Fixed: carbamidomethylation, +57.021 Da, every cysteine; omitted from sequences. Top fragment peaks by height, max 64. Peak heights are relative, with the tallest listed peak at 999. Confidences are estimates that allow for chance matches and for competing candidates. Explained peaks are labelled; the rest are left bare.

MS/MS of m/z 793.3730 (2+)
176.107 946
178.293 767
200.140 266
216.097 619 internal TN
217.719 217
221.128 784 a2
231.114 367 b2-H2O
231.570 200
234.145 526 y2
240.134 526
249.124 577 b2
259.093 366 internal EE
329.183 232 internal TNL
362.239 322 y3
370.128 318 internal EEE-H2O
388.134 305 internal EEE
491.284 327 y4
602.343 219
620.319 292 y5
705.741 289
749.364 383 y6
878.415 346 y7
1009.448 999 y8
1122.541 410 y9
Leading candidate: FTTNLMEEEEKSK (99%)
Modified residues: none | Precursor mass error: -1.7 ppm | Share of listed intensity explained: 68% | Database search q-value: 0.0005 | Protein match: Myosin-9 (Myh9, Q8VDD5) | Cleavage: one end was not made by the enzyme | Order not shown by the fragments: F1-T2, T3-N4, S12-K13

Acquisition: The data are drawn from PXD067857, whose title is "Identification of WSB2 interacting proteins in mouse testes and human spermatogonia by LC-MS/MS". The study's record names Homo sapiens and Mus musculus. Sample details: material: testis lysate; treatment: control IgG pull-down. The proteins had been digested by trypsin. Mass spectrometer used: Orbitrap Fusion Lumos. These are deconvoluted peaks, so an ion of higher charge, the precursor included, can appear at its 1+ m/z.